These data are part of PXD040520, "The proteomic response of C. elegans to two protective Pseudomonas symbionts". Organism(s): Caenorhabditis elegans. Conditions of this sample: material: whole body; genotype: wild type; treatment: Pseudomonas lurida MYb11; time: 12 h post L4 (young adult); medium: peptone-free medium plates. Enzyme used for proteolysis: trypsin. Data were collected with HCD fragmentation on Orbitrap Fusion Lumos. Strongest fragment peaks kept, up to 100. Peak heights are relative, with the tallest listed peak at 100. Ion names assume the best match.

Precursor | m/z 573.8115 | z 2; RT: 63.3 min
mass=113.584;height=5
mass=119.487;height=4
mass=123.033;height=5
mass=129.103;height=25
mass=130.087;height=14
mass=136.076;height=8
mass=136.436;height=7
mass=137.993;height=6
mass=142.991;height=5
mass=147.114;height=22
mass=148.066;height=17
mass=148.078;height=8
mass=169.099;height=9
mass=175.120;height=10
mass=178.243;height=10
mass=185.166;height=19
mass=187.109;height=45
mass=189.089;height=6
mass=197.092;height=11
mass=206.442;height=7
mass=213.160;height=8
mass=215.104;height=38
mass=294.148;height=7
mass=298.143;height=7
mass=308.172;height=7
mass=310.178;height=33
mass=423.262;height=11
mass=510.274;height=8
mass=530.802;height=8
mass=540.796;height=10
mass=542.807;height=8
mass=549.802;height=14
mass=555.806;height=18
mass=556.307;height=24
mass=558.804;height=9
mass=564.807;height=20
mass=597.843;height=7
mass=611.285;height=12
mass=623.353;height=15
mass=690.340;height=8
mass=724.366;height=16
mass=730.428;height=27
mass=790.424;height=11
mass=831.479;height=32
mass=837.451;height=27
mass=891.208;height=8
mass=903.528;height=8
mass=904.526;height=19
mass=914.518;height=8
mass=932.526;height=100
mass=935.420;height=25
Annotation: 147.11 (y1); 310.18 (y2); 423.26 (y3); 611.29 (b5); 724.37 (b6); 837.45 (b7); 129.10 (y1-H2O); 130.09 (y1-NH3); 564.81 (precursor-H2O++); 136.08 (Imm-Y)
Top hit: KEHSEILYK - 0.98
Molecular formula: C52H83N13O16; Calculated mass: 1145.6081 Da; Precursor error: +0.3 ppm; Share of listed intensity explained: 23%; Bond coverage: 4 of 8; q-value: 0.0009; From protein: Ribosomal protein L29 (C15F1.8, Q9N5Y0); Position in protein: 140-148; Taxon: Caenorhabditis elegans; Neutral mass: 1145.608 Da; Order not shown by the fragments: K1-E5